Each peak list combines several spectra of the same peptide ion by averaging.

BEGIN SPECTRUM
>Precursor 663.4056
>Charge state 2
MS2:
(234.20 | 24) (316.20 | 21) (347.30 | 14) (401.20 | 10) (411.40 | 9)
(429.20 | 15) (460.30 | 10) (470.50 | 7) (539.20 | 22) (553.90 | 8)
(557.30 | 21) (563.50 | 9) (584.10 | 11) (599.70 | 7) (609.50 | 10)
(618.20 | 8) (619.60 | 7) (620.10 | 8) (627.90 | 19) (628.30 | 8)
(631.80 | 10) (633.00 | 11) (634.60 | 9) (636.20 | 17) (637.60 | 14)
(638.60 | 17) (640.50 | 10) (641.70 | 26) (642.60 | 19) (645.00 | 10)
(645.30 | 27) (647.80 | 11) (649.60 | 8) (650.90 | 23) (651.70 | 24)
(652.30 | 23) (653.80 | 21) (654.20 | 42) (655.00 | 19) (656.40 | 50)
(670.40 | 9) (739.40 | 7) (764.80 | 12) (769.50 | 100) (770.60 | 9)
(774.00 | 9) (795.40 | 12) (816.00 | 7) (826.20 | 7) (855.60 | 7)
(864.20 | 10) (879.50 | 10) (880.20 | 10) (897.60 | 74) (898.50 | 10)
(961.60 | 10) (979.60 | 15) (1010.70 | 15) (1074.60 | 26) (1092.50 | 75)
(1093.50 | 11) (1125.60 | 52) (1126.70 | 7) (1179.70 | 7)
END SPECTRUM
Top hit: SIDLQLPVLLSK (99%)
PTMs: none | Elemental formula: C61H108N14O18 | Calculated mass: 1324.7966 Da | Matched intensity: 61% | Cleavages seen: 10 of 11 | Source protein: AP-2 complex subunit alpha (apl3, Q9C0W7) | Position in protein: 747-758
Fragment matches:
234.20 y(2)
347.30 y(3)
460.30 y(4)
656.40 y(6)
769.50 y(7)
897.60 y(8)
1010.70 y(9)
1125.60 y(10)
563.50 y(10)^2+
620.10 y(11)^2+
316.20 b(3)
429.20 b(4)
557.30 b(5)
670.40 b(6)
979.60 b(9)
1092.50 b(10)
1179.70 b(11)
539.20 b(5)-18
652.30 b(6)-18
961.60 b(9)-18
1074.60 b(10)-18
401.20 a(4)
739.40 a(7)
654.20 precursor-18^2+
770.60 y(7) 13C
898.50 y(8) 13C
1093.50 b(10) 13C
1126.70 y(10) 13C

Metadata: The material is from Schizosaccharomyces pombe. Fragmentation used: CID. The fragment scans are low resolution (about ±0.5 m/z).